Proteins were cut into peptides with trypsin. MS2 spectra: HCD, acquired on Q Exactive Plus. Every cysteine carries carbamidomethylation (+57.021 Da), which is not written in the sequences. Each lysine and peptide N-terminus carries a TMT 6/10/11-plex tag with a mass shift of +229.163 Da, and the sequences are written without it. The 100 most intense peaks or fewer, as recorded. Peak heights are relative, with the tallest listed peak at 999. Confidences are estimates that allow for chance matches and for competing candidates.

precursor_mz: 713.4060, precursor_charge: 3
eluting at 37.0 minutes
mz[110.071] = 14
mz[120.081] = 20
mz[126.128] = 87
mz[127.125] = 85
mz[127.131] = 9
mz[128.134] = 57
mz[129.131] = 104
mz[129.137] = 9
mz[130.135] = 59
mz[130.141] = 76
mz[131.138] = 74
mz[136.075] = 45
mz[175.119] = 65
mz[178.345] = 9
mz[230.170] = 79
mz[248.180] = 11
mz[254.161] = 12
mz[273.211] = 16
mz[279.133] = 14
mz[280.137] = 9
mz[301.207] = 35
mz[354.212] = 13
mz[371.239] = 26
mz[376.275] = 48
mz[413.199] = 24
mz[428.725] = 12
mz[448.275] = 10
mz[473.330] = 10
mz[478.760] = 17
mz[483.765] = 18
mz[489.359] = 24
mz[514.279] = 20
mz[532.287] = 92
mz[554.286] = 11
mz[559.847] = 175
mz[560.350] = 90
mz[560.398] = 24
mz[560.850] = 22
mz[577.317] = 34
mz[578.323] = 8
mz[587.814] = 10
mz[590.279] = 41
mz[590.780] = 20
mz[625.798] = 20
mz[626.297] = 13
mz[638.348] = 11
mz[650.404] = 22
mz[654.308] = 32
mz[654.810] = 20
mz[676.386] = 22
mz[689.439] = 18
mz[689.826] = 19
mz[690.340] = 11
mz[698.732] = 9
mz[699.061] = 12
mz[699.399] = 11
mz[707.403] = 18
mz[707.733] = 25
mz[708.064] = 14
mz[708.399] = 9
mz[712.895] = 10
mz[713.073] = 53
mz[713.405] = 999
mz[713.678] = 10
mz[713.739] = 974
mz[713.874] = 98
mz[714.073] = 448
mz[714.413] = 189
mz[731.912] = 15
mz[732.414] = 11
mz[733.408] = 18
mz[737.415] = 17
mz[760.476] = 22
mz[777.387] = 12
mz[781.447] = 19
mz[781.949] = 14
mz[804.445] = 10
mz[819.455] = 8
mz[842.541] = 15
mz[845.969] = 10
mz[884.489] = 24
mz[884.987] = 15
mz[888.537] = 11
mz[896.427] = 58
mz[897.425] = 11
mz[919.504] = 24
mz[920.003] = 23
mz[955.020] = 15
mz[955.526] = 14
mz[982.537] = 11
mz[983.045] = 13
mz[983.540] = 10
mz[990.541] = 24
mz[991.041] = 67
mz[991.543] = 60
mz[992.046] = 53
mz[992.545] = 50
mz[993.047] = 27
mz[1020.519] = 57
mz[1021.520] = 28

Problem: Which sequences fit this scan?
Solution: AFEVGATDYINKPVR
Match probability: 99%
Other contenders: nothing close

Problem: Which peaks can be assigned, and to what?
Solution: 175.119 is y1 +R, 371.239 is y3 +PV, 842.541 is y5 +NK, 559.847 is y7 2+ +YI, 731.912 is y11 2+, 781.447 is y12 2+ +V, 845.969 is y13 2+ +E, 919.504 is y14 2+ +F, 301.207 is b1 +A, 448.275 is b2 +F, 577.317 is b3 +E, 676.386 is b4 +V, 733.408 is b5 +G, 804.445 is b6 +A, 1020.519 is b8 +TD, 884.489 is b12 2+, 354.212 is y3-NH3, 273.211 is a1, 707.403 is p-H2O 3+, 713.405 is p 3+, 120.081 is imm(F), 136.075 is imm(Y), 230.170 is intact tag, 126.128 is reporter, 127.125 is reporter, 127.131 is reporter, 128.134 is reporter, 129.131 is reporter, 129.137 is reporter, 130.135 is reporter, 130.141 is reporter, 131.138 is reporter, 560.350 is y7 2+ isotope, 560.850 is y7 2+ 2nd isotope, 578.323 is b3 isotope, 707.733 is p-H2O 3+ isotope, 708.064 is p-H2O 3+ 2nd isotope, 708.399 is p-H2O 3+ 3rd isotope, 713.739 is p 3+ isotope, 714.073 is p 3+ 2nd isotope, 714.413 is p 3+ 3rd isotope, 732.414 is y11 2+ isotope, 781.949 is y12 2+ isotope, 884.987 is b12 2+ isotope, 920.003 is y14 2+ isotope, 1021.520 is b8 isotope